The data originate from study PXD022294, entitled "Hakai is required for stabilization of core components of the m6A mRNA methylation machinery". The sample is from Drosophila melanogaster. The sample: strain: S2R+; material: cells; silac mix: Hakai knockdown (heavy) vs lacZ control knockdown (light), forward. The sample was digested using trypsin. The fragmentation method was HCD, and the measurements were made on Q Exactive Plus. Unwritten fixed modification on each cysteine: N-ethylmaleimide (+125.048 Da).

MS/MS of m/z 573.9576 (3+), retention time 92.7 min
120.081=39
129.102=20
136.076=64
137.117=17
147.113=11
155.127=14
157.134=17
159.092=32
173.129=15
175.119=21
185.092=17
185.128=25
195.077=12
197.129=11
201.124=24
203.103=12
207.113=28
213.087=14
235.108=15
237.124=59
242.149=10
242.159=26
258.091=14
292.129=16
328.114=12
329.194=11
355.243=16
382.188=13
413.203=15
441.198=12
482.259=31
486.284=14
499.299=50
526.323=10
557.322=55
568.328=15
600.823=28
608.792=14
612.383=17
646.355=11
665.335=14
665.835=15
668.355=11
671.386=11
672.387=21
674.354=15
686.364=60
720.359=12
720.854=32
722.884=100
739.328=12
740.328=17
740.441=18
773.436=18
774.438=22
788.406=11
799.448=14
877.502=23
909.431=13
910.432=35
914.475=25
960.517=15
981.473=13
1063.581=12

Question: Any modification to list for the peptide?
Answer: No.

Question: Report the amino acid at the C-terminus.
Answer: R (arginine).

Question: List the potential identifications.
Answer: GSMPFHWHQLPNLR (99%)

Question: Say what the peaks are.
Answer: 120.081 (imm F); 159.092 (imm W); 175.119 (y_1); 258.091 (b_3-H2O); 382.188 (int PFH); 482.259 (y_11³⁺); 499.299 (y_4); 600.823 (y_9²⁺); 612.383 (y_5); 674.354 (y_10²⁺); 722.884 (y_11²⁺); 740.441 (y_6); 788.406 (y_12²⁺); 877.502 (y_7); 1063.581 (y_8)